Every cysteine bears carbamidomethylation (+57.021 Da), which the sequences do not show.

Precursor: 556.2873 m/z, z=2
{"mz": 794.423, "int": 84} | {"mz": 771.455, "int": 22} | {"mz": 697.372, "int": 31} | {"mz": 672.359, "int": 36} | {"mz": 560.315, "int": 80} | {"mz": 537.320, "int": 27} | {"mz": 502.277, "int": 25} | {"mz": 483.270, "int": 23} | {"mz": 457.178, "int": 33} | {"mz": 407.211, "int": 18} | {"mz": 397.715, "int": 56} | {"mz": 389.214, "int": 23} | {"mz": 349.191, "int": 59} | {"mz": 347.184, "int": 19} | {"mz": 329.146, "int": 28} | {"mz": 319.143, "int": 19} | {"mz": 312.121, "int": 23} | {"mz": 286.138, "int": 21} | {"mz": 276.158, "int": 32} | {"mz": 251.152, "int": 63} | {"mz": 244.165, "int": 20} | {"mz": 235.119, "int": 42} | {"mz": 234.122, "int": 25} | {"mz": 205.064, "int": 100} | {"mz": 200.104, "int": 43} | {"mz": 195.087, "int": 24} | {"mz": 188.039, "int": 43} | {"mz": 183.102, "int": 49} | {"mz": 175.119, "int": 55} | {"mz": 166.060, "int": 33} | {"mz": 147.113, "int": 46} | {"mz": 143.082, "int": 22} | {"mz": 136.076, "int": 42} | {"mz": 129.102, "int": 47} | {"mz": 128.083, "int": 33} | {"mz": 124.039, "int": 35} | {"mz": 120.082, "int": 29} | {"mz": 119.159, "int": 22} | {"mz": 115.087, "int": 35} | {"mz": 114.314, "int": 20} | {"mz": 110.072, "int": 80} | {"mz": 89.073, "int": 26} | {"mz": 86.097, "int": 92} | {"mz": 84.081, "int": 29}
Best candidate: GM(ox)LPHNTLGR
How sure: near certain
Elemental formula: C46H78N16O14S
Error: -0.3 ppm
Intensity explained: 37%
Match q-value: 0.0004
From protein: Large ribosomal subunit protein uL13 (rplM, A0A0H2ZMT8)
Protein positions: 109-118
Protein's organism: Streptococcus pneumoniae
Neutral mass: 1110.560 Da
Order not shown by the fragments: G1-M2, N6-G9
Peaks accounted for: {"175.119": "y1", "560.315": "y5", "697.372": "y6", "349.191": "y6++", "794.423": "y7", "397.715": "y7++", "205.064": "b2", "86.097": "immonium L/I", "110.072": "immonium H"}

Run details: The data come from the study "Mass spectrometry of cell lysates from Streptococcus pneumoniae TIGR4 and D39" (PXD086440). Organisms in this study: Streptococcus pneumoniae TIGR4 and Streptococcus pneumoniae D39. The peptides result from digestion with trypsin. Data were collected on Q Exactive HF.